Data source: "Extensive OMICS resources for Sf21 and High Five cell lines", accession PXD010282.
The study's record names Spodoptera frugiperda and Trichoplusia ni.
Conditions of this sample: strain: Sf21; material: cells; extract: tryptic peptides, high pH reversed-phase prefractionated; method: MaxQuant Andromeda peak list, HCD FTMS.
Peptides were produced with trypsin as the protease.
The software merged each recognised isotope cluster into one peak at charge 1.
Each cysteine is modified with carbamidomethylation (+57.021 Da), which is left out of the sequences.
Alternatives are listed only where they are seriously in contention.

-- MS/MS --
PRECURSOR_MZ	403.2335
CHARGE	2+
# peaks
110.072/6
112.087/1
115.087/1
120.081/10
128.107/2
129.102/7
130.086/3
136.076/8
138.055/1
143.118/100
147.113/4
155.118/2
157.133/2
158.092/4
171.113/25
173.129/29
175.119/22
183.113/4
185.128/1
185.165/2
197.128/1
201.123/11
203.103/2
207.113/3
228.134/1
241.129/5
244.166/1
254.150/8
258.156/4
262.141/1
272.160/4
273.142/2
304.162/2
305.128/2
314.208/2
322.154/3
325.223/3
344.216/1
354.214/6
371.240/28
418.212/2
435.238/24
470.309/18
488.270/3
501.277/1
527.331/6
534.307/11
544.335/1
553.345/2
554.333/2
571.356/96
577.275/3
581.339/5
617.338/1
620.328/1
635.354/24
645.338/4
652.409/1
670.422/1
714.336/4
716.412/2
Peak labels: y1 (175.119) | y2 (322.154) | y3 (435.238) | y4 (534.307) | y5 (635.354) | b2 (171.113) | b3 (272.160) | y1-NH3 (158.092) | y2-CH4SO (258.156) | y2-NH3 (305.128) | y3-CH4SO (371.240) | y3-NH3 (418.212) | y4-CH4SO (470.309) | y5-CH4SO (571.356) | y5-H2O (617.338) | y6-CH4SO (670.422) | y6-H2O (716.412) | b3-H2O (254.150) | a2 (143.118) | a3 (244.166) | internal VT-CO (173.129) | internal VT-H2O (183.113) | internal VT (201.123) | internal TVL (314.208) | imm. R-NH3 (112.087)
ID: AVTVLM(ox)R
Estimated confidence: near certain
Error: -0.4 ppm
Matched intensity: 79%
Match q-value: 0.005
Order taken from the database: A1-V2